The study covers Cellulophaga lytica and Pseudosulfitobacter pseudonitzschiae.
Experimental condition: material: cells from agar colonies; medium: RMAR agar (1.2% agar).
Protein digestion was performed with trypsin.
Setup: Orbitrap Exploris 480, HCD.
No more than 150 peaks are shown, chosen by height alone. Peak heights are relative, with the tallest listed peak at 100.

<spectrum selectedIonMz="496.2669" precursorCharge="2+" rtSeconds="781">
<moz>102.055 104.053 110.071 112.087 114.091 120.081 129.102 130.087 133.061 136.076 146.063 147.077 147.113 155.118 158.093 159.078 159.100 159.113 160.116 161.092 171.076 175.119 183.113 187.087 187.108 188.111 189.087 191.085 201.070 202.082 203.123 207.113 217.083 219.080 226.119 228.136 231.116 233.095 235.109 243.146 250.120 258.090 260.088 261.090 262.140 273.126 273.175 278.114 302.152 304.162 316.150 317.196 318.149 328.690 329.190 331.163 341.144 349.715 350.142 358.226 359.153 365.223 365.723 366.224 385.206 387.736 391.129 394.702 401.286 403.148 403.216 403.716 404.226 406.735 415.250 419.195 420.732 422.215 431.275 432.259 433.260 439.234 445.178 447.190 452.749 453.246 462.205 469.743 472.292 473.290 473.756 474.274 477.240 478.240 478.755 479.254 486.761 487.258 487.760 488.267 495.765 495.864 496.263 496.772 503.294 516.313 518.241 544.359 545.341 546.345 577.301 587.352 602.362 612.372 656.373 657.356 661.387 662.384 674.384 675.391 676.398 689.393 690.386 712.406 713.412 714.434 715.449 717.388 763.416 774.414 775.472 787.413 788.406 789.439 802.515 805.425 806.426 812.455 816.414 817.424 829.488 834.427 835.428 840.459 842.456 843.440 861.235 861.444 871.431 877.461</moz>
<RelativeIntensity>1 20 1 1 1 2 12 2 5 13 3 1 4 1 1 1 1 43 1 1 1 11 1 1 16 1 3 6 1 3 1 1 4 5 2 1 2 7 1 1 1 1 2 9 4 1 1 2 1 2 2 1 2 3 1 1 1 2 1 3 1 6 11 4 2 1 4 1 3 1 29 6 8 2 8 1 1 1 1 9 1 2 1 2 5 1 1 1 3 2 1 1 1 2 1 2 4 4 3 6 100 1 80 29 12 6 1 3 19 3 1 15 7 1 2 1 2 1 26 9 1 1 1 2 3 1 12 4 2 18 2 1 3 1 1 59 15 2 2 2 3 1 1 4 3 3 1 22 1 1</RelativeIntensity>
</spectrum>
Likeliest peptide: SVMEIKER
Confidence in the match: almost certain
Other possibilities: nothing close
Modified residues: none | Monoisotopic mass: 990.5168 Da | Intensity explained: 46% | Backbone bonds with an ion: 7 of 7 | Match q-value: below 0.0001 | Protein: Peptidyl-prolyl cis-trans isomerase (Celly_1423, F0RHY6) | Species: Cellulophaga lytica | Residues whose order the peaks leave open: none
Labelled peaks: 496.263 precursor^2+ | 805.425 y6 | 159.113 a2 | 403.216 y6^2+ | 674.384 y5 | 104.053 immonium M | 545.341 y4 | 187.108 b2 | 806.426 y6 isotope | 175.119 y1 | 432.259 y3 | 675.391 y5 isotope | 261.090 int ME | 233.095 int ME-CO | 403.716 y6^2+ isotope | 452.749 y7^2+ | 546.345 y4 isotope | 328.690 y5-H2O^2+ | 318.149 b3 | 656.373 y5-H2O | 304.162 y2 | 447.190 b4 | 231.116 int VM | 433.260 y3 isotope | 787.413 y6-H2O | 160.116 a2 isotope | 158.093 y1-NH3 | 657.356 y5-NH3 | 203.123 int VM-CO | 419.195 a4 | 112.087 immonium R-NH3 | 102.055 immonium E | 676.398 y5 2nd isotope | 329.190 y5-H2O^2+ isotope | 394.702 y6-NH3^2+ | 188.111 b2 isotope | 273.175 y4^2+
Probable co-eluting peptide: MSGDVVSAAR/2 at m/z 496.75, with 219.080 b2 | 317.196 y3 | 391.129 b4 | 404.226 y4 | 503.294 y5 | 602.362 y6 | 717.388 y7 | 774.414 y8 | 861.444 y9